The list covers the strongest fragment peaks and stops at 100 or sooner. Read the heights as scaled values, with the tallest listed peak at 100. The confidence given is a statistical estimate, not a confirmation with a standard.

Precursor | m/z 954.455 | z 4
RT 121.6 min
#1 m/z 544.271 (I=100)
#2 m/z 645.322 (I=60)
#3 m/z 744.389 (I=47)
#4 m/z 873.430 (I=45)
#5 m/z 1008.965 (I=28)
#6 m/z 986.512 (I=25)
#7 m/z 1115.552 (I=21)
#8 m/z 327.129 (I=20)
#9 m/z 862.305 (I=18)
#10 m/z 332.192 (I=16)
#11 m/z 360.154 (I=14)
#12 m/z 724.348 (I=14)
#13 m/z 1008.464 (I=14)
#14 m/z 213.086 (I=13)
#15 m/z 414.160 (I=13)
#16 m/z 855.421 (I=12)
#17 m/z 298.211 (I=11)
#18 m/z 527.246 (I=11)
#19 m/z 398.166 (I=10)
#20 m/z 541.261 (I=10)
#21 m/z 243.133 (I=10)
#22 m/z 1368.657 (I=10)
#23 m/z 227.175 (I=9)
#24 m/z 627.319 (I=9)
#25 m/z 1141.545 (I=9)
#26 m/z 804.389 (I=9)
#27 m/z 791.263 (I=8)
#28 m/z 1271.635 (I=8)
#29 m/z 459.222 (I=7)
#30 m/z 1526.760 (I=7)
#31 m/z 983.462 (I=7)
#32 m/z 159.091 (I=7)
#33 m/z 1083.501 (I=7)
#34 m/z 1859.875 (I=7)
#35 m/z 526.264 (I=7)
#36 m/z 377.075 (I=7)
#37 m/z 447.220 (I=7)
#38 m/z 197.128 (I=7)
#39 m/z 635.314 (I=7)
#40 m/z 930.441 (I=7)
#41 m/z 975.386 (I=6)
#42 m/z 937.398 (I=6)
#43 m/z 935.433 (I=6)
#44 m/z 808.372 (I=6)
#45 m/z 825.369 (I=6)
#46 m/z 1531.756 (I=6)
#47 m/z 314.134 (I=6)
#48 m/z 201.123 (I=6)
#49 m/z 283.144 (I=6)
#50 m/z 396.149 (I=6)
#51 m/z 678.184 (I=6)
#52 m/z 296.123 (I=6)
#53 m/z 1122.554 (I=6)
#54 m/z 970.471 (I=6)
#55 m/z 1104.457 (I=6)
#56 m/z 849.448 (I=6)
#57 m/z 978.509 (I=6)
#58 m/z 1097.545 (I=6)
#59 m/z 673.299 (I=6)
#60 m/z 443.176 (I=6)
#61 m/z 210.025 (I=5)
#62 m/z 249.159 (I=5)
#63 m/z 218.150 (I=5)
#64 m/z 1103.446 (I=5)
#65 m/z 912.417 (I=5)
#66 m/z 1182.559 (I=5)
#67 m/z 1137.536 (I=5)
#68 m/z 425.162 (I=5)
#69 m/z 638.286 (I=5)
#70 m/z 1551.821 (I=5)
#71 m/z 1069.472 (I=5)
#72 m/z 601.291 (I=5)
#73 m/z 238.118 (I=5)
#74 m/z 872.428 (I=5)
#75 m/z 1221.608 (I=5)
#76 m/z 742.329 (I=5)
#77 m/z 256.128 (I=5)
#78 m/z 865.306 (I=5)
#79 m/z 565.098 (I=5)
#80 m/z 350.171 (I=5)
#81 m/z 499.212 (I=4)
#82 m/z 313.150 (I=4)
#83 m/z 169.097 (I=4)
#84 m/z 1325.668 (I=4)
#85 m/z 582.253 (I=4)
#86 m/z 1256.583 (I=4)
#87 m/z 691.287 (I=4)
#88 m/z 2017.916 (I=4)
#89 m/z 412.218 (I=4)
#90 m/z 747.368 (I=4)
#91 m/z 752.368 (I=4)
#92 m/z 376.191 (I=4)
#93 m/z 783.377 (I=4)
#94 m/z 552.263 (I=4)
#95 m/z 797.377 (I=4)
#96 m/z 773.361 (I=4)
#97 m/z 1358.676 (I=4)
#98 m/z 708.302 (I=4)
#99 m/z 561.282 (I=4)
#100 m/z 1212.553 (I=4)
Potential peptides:
1) YFKPGMPFDVSVYITNP[Oxidation]DNSPASGVEIEVTPDNAK: 75%
2) YFKPGMPFDVSVYITNPDNSP[Oxidation]ASGVEIEVTPDNAK: 25%
Observed mass: 3813.791 Da
Labelled peaks, assuming the first: 169.097 is int(PA) | 201.123 is y2-NH3+ | 213.086 is int(PD) | 218.150 is y2+ | 238.118 is int(SPA-H2O) | 243.133 is int(EI) | 256.128 is int(SPA) | 283.144 is a2+ | 296.123 is int(TPD-H2O) | 313.150 is int(PASG) | 314.134 is int(TPD) | 327.129 is int(PDN) | 332.192 is y3+ | 350.171 is int(SVY) | 360.154 is int(PFD) | 398.166 is int(PDNA) | 412.218 is int(PASGV) | 414.160 is int(DNSP) | 447.220 is y4+ | 459.222 is int(PFDV) | 526.264 is y5-H2O+ | 527.246 is y5-NH3+ | 541.261 is int(PASGVE) | 544.271 is y5+ | 627.319 is y6-H2O+ | 635.314 is b11++ | 645.322 is y6+ | 724.348 is b6+ | 744.389 is y7+ | 804.389 is b7-NH3+ | 855.421 is y8-H2O+ | 873.430 is y8+ | 930.441 is b16++ | 986.512 is y9+ | 1083.501 is b9+ | 1097.545 is y10-H2O+ | 1115.552 is y10+ | 1182.559 is b10+ | 1271.635 is y12+ | 1358.676 is y13+ | 1368.657 is b12+ | 1526.760 is y15+ | 1531.756 is b13+ | 1859.875 is b16+

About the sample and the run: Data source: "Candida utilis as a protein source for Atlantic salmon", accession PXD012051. The sample was obtained from Salmo salar. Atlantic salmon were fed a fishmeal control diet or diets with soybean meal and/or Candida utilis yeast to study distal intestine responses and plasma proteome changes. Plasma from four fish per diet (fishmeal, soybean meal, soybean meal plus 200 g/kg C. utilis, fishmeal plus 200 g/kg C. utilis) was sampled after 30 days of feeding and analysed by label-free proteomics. Proteins were subjected to digestion with trypsin. These spectra were measured on Q Exactive.